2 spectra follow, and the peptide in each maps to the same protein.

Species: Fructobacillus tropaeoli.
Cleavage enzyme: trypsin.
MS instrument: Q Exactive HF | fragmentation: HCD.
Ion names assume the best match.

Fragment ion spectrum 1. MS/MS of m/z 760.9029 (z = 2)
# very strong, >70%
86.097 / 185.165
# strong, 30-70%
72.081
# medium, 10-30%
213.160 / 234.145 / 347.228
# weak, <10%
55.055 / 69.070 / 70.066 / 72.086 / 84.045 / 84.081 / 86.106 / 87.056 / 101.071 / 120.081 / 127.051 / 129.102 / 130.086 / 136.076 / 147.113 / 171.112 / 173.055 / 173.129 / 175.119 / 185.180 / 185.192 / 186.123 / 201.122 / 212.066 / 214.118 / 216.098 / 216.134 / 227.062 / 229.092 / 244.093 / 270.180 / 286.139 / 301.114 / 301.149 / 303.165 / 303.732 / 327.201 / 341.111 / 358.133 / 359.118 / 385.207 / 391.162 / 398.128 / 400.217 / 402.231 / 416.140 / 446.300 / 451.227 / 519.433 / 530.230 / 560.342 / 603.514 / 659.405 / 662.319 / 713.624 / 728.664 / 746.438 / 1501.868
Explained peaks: y1 (147.113), y2 (234.145), y3 (347.228), y4 (446.300), y5 (560.342), y6 (659.405), y7 (746.438), b2 (213.160), b3 (270.180), b4 (385.207), y1-H2O (129.102), y1-NH3 (130.086), y2-H2O (216.134), a2 (185.165), IG internal (171.112), GD internal (173.055), IS-CO internal (173.129), VN-CO internal (186.123), IS internal (201.122), VN internal (214.118), DQ-CO internal (216.098), DQ internal (244.093), IGD internal (286.139), GDQ internal (301.114), SVN internal (301.149), NVI internal (327.201), DQD internal (359.118), QDF internal (391.162), SVNV internal (400.217), GDQD internal (416.140), imm. V (72.081), imm. Q-NH3 (84.045), imm. K-NH3 (84.081), imm. L/I (86.097), imm. N (87.056), imm. Q (101.071), imm. F (120.081)
Match: VIGDQDFSVNVISK (0.99)

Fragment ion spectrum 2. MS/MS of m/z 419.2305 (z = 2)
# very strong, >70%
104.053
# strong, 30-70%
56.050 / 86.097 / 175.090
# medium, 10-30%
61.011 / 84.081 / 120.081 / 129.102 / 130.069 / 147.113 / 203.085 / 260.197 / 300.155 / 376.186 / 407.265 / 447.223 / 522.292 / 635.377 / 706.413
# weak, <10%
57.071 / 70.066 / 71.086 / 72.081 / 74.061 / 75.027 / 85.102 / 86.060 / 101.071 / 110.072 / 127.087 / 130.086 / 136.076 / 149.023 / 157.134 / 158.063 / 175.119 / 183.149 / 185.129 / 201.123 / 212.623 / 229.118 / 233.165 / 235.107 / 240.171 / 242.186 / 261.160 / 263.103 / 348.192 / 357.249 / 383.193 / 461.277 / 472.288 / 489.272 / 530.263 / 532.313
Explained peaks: y1 (147.113), y2 (260.197), y3 (407.265), y4 (522.292), y5 (635.377), y6 (706.413), b2 (203.085), y1-H2O (129.102), y1-NH3 (130.086), y2-H2O (242.186), a2 (175.090), AI-CO internal (157.134), AI internal (185.129), ID-CO internal (201.123), ID internal (229.118), FL-CO internal (233.165), DF-CO internal (235.107), FL internal (261.160), DF internal (263.103), AID internal (300.155), IDF internal (376.186), AIDF internal (447.223), IDFL internal (489.272), imm. K-NH3 (84.081), imm. L/I (86.097), imm. M (104.053), imm. F (120.081)
Match: MAIDFLK (0.99)

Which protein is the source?
Glucose-6-phosphate isomerase (pgi, A0ABM9N0D9).

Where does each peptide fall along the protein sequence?
MAIDFLK (90-96), VIGDQDFSVNVISK (129-142).

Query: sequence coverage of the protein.
The peptides include 21 of the 447 residues of the protein (5%).